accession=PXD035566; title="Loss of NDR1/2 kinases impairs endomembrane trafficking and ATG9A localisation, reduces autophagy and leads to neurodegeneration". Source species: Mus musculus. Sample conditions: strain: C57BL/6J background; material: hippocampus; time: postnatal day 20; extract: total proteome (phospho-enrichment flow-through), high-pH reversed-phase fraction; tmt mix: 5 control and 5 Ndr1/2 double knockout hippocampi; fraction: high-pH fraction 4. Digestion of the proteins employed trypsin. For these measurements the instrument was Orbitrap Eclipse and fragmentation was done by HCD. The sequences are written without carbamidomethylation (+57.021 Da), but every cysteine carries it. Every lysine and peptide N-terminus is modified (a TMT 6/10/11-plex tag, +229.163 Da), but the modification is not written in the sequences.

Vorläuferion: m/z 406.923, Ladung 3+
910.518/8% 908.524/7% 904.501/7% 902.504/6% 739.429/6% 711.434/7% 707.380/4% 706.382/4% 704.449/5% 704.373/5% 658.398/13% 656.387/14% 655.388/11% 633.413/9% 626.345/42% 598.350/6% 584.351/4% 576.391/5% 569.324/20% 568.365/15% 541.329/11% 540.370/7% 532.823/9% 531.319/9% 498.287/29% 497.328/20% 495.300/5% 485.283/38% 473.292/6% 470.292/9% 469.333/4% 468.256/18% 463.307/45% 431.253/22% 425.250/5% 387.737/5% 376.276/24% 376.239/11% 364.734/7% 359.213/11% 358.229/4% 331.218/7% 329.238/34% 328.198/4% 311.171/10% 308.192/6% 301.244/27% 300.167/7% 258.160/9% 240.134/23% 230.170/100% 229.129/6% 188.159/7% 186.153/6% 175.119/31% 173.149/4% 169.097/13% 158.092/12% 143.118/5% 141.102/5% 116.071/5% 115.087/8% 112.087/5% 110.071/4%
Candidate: ERAGLSK
ID confidence: confident
Other possibilities: nothing close
Mods: only the fixed ones; Share of listed intensity explained: 38%; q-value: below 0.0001; Protein match: Mitochondrial import receptor subunit TOM20 homolog (Tomm20, Q9DCC8); Protein's organism: Mus musculus; Order not fixed by the main ion series: none
Assignments: 376.28 (y(1)), 463.31 (y(2)), 576.39 (y(3)), 633.41 (y(4)), 704.45 (y(5)), 359.21 (b(1)), 258.16 (b(2)(2+)), 498.29 (b(2)-NH3), 569.32 (b(3)-NH3), 626.35 (b(4)-NH3), 739.43 (b(5)-NH3), 331.22 (a(1)), 112.09 (imm(R-NH3)), 230.17 (cleaved tag)